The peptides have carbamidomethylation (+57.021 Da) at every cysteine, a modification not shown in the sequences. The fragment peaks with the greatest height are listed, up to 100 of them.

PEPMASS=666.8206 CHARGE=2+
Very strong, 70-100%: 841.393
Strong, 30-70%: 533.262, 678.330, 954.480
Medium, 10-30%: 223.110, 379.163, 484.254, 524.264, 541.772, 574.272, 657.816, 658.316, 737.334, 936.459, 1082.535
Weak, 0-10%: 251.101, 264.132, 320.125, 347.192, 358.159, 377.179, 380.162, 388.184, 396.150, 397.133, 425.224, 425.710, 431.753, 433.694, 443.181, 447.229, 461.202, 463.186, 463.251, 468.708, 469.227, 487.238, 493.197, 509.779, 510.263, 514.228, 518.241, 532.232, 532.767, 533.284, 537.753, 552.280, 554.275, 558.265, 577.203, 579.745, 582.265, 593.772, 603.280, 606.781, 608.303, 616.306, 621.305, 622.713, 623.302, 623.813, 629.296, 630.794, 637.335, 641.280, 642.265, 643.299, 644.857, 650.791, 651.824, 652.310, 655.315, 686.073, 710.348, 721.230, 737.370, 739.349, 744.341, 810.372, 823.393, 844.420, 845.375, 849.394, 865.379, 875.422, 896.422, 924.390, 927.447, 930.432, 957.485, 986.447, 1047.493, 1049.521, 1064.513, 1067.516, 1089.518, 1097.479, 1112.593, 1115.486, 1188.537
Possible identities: {"SYQLYGHHEAK": "firm"}
PTMs: none
Elemental formula: C60H85N17O18
Theoretical neutral mass: 1331.6258 Da
Cleavages seen: 10 of 10
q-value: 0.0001
Neutral mass: 1331.627 Da
Stretches of unproven order: none
Ion assignments: a2 (223.110); b2 (251.101); y3 (347.192); b3 (379.163); y8-NH3++ (469.227); y4 (484.254); y9-H2O++ (532.767); y9-NH3++ (533.262); y9++ (541.772); b10++ (593.772); y5 (621.305); y10++ (623.302); b5 (655.315); prec-H2O++ (657.816); y6 (678.330); y7-H2O (823.393); y7 (841.393); b7 (849.394); y8-H2O (936.459); y8 (954.480); b8 (986.447); y9-H2O (1064.513); y9 (1082.535); b9-H2O (1097.479); b9 (1115.486)

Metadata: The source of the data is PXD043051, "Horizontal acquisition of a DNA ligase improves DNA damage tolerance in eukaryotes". Organism: Adineta vaga. Proteolysis: trypsin. The instrument was timsTOF Pro.